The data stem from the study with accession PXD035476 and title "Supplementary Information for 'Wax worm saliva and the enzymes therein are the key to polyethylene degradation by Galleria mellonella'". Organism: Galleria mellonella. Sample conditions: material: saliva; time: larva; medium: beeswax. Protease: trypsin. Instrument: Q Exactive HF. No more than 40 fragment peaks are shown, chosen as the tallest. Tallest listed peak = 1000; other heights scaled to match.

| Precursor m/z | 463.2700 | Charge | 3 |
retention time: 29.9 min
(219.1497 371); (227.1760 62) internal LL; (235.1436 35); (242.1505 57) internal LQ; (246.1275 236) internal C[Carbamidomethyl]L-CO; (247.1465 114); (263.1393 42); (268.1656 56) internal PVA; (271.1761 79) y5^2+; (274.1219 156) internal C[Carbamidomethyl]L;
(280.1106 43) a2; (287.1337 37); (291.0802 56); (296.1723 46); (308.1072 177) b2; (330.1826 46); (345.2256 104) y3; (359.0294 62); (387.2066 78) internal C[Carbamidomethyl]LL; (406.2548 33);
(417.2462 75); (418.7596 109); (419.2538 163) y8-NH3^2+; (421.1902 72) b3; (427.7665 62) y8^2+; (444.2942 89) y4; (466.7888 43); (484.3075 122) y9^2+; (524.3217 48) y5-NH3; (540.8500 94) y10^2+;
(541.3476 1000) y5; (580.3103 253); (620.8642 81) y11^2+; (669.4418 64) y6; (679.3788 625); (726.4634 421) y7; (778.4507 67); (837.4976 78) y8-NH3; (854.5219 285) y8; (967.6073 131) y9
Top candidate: FC[Carbamidomethyl]LLQGKPVAVR
Posterior probability: 0.99
Next best: n/a
Modifications: carbamidomethylation on C2
Precursor mass error: +5.5 ppm
Matched intensity: 65%
Precursor neutral mass: 1386.788 Da
Residues the ladder does not order: A10-R12